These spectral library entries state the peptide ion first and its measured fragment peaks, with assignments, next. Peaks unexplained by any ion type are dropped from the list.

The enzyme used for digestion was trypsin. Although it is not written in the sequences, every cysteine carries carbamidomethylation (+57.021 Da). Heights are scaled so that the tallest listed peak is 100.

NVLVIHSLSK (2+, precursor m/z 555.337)
110.076, 49 = imm(H)
129.104, 16 = y(1)-H2O
186.126, 100 = a(2)
214.122, 24 = b(2)
234.148, 23 = y(2)
342.704, 13 = y(6)++
350.221, 12 = int(VIH)
434.269, 31 = y(4)
571.334, 16 = y(5)
666.386, 8 = y(6)-H2O
684.404, 38 = y(6)
783.485, 21 = y(7)
896.567, 24 = y(8)
How sure: very high, 99%

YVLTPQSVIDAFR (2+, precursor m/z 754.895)
393.229, 21 = y(3)
508.250, 21 = y(4)
621.324, 16 = y(5)
917.482, 16 = y(8)-H2O
935.506, 11 = y(8)
1032.533, 100 = y(9)
1133.601, 54 = y(10)
1246.660, 37 = y(11)
How sure: very high, 99%

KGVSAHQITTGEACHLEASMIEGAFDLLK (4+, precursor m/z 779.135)
86.096, 29 = imm(L/I)
411.232, 14 = b(8)++
580.328, 27 = b(6)
605.305, 14 = b(12)++
635.375, 30 = y(5)
691.339, 13 = b(7)-NH3
706.422, 12 = y(6)
708.380, 45 = b(7)
763.434, 100 = y(7)
793.469, 14 = a(8)
821.450, 15 = b(8)
892.479, 69 = y(8)
945.969, 11 = b(18)++
1005.556, 27 = y(9)
1209.632, 17 = b(12)
1223.625, 12 = y(11)
1423.728, 22 = y(13)
1690.861, 13 = b(16)
1819.856, 14 = b(17)
1959.951, 50 = b(19)-H2O
1977.966, 46 = b(19)
2090.979, 61 = y(19)
2108.996, 32 = b(20)
How sure: very high, 99%

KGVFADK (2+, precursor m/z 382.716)
147.111, 12 = y(1)
262.141, 6 = y(2)
480.239, 8 = y(4)
503.299, 6 = b(5)
579.303, 8 = y(5)
618.324, 10 = b(6)
619.308, 7 = y(6)-NH3
636.347, 21 = y(6)
764.427, 100 = precursor
How sure: very high, 98%

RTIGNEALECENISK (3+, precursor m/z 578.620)
234.146, 22 = y(2)
258.159, 7 = b(2)
343.245, 12 = a(3)
347.227, 6 = y(3)
371.237, 14 = b(3)
428.257, 11 = b(4)
461.269, 12 = y(4)
517.206, 10 = int(CENI)
525.271, 14 = b(5)-NH3
542.302, 61 = b(5)
572.299, 8 = y(5)-H2O
590.304, 6 = y(5)
643.350, 16 = a(6)
654.323, 12 = b(6)-NH3
671.343, 100 = b(6)
742.393, 35 = b(7)
750.350, 19 = y(6)
855.448, 10 = b(8)
879.388, 15 = y(7)
984.500, 9 = b(9)
How sure: very high, 99%